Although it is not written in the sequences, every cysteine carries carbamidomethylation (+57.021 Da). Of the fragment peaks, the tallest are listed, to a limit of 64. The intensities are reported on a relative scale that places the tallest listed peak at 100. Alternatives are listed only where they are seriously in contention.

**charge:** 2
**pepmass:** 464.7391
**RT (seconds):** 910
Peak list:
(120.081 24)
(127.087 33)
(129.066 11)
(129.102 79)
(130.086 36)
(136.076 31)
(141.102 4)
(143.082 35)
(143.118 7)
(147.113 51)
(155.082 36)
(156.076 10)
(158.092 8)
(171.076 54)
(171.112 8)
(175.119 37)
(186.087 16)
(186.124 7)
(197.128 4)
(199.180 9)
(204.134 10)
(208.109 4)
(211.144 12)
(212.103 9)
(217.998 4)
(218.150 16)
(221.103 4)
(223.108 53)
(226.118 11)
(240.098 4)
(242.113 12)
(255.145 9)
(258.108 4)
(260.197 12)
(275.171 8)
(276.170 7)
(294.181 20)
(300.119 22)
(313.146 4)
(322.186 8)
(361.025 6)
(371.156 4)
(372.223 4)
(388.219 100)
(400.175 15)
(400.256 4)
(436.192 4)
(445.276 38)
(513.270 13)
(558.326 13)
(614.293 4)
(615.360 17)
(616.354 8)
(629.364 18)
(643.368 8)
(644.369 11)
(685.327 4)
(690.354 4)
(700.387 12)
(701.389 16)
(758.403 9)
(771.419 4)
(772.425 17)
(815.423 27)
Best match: [Acetyl]-ADAAASPVGK (firm, 99%)
PTMs: acetylation on the N-terminus
Chemical formula: C39H65N11O15
Theoretical neutral mass: 927.4662 Da
Error: -2.7 ppm
Bonds covered: 6 of 9
Protein: Lysine-specific demethylase 3B (Kdm3b, Q6ZPY7)
Location: 2-11
Protein's organism: Mus musculus
Marked peaks:
y1-H2O	129.102
y1-NH3	130.086
y1	147.113
y2-H2O	186.124
y2	204.134
b3	300.119
b4	371.156
y4	400.256
y6	558.326
y7	629.364
y9	815.423

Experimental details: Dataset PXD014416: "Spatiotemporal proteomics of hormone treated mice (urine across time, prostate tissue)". This one is from Mus musculus. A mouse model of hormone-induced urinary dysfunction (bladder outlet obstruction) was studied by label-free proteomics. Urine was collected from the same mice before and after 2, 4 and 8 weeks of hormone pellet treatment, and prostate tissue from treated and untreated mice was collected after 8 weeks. Recorded for this sample: material: prostate; treatment: untreated; time: 8 weeks. Proteins were digested with trypsin. Run on Q Exactive, fragmented with HCD.